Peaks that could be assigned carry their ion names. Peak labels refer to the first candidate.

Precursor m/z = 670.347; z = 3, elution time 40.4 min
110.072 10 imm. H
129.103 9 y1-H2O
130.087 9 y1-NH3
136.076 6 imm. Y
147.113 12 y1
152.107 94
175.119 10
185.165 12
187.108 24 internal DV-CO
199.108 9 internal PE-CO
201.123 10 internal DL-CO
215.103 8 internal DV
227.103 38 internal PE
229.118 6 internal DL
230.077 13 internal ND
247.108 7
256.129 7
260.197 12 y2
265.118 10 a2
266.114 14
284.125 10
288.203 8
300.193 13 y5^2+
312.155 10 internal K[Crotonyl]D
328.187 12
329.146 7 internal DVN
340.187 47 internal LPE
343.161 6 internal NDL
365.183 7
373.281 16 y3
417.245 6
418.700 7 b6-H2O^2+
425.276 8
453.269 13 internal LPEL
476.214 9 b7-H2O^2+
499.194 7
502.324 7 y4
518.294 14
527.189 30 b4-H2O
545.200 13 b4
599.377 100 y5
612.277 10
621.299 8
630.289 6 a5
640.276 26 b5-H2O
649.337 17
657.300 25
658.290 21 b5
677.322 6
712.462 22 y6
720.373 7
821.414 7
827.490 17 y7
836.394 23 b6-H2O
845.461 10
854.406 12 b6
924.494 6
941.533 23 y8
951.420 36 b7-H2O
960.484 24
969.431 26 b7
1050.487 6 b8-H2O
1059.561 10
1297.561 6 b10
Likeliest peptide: EYDHIK[Crotonyl]DVNDLPELLK
Chance of being right: 0.99
Modified residues: crotonylation on K6
Molecular formula: C91H141N21O30
Intensity explained: 66%
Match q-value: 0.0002
Protein: Inorganic pyrophosphatase (ppa, P0A7B0)
Organism: Escherichia coli
Stretches of unproven order: E1-H4

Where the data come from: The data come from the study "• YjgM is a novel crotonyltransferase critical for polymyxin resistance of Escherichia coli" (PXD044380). The sample was sourced from Escherichia coli. Sample conditions: material: whole-cell protein; genotype: wild type; extract: crotonyl-lysine peptide enrichment. Enzyme used for proteolysis: trypsin. The measurements used Q Exactive as the mass spectrometer and HCD for fragmentation.